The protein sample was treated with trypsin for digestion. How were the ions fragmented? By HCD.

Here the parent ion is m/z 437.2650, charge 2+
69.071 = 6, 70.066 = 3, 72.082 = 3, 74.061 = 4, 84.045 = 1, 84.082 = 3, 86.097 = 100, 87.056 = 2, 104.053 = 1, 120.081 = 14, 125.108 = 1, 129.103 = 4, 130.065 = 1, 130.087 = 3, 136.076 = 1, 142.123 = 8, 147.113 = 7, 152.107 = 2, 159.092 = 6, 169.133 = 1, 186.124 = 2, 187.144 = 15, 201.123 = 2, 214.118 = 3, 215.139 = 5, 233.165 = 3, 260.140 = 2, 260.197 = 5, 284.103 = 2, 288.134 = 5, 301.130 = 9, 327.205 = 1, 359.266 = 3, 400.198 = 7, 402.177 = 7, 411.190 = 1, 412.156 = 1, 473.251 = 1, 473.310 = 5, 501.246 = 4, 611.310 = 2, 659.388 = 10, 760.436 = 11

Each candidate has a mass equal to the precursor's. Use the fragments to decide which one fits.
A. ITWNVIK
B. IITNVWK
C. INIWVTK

Option A: ITWNVIK.

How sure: 0.99
Ion assignments: 72.082 [imm(V)] | 74.061 [imm(T)] | 84.082 [imm(K-NH3)] | 86.097 [imm(L/I)] | 87.056 [imm(N)] | 129.103 [y1-H2O] | 130.087 [y1-NH3] | 147.113 [y1] | 159.092 [imm(W)] | 186.124 [int NV-CO] | 187.144 [a2] | 214.118 [int NV] | 215.139 [b2] | 260.140 [int TW-CO] | 260.197 [y2] | 288.134 [int TW] | 301.130 [int WN] | 327.205 [int NVI] | 359.266 [y3] | 400.198 [int WNV] | 402.177 [int TWN] | 473.310 [y4] | 501.246 [int TWNV] | 659.388 [y5] | 760.436 [y6]